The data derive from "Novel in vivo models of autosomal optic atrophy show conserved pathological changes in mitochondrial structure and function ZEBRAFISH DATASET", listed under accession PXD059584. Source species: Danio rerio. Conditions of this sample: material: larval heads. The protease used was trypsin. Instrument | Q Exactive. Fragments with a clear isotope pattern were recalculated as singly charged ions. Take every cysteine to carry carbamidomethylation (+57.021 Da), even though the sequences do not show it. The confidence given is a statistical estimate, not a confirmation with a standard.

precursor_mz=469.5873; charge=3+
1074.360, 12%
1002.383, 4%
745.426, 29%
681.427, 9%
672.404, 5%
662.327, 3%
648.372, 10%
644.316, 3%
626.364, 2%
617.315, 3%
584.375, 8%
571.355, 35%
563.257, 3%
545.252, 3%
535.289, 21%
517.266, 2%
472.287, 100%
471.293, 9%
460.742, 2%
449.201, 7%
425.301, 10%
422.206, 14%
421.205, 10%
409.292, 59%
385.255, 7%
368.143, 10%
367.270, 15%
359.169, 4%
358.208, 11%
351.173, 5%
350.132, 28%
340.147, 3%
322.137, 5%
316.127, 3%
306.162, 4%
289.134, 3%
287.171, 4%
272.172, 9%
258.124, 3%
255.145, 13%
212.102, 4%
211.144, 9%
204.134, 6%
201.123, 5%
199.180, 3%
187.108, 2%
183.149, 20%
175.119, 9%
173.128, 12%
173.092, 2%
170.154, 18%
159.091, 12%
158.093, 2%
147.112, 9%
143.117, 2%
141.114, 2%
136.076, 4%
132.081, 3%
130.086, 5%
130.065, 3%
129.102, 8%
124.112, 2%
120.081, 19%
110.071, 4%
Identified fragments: 147.112 y1+ +K; 204.134 y2+ +G; 351.173 y3+ +M(+15.99); 422.206 y4+ +A; 535.289 y5+ +I; 648.372 y6+ +L; 745.426 y7+ +P; 563.257 b5+; 662.327 b6+ +V; 129.102 y1-H2O+; 130.086 y1-NH3+; 187.108 y2-NH3+; 287.171 y3-CH4SO+; 358.208 y4-CH4SO+; 471.293 y5-CH4SO+; 584.375 y6-CH4SO+; 681.427 y7-CH4SO+; 545.252 b5-H2O+; 644.316 b6-H2O+; 306.162 a2+; 120.081 imm(F); 159.091 imm(W)
Interpretation: WFGTAVPLIAM(+15.99)GK
Estimated probability: 99%
Formula: C67H103N15O16S | Monoisotopic mass: 1405.7428 Da | Precursor mass error: -1.9 ppm | Bonds covered: 8 of 12 | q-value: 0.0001 | Species: Danio rerio | Precursor neutral mass: 1405.740 Da